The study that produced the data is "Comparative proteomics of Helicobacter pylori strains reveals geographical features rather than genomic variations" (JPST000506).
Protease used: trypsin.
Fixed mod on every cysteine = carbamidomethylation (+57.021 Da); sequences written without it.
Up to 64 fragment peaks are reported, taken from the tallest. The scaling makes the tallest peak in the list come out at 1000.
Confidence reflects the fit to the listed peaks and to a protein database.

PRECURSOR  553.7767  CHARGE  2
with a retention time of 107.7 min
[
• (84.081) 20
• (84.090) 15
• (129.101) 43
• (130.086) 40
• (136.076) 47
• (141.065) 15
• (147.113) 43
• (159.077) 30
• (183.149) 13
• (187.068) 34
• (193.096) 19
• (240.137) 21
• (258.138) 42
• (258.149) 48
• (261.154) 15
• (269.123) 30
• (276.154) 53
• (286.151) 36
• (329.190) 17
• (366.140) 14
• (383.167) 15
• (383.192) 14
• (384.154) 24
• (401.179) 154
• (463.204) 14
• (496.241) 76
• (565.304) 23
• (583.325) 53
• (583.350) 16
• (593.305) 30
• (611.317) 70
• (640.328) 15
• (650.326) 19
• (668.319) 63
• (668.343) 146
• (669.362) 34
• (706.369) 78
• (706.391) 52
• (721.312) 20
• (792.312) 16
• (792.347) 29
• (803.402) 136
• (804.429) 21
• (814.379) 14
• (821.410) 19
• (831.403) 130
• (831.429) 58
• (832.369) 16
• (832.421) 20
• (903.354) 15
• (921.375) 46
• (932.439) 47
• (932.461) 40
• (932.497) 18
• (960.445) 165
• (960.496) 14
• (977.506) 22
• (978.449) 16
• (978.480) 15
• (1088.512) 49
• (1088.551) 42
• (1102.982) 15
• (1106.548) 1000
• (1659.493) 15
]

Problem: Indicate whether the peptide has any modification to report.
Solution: No, there is none to report.

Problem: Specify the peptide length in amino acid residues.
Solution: Length: 9 residues.

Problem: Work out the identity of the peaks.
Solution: y1 = 147.11, y2 = 276.15, y4 = 496.24, y7 = 821.41, y8 = 977.51, b2 = 286.15, b3 = 401.18, b5 = 611.32, b6 = 668.34, b7 = 831.40, b8 = 960.45, y1-H2O = 129.10, y1-NH3 = 130.09, y2-H2O = 258.15, y7-H2O = 803.40, b2-NH3 = 269.12, b3-H2O = 383.17, b3-NH3 = 384.15, b5-H2O = 593.31, b6-H2O = 650.33, b7-NH3 = 814.38, a5 = 583.33, precursor = 1106.55, internal DPIG = 383.19, imm(K-NH3) = 84.08, imm(Y) = 136.08

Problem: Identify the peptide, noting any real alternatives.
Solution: {"ERDPIGYEK": "firm, 99%"}

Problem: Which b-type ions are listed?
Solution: b2, b3, b5, b6, b7 and b8.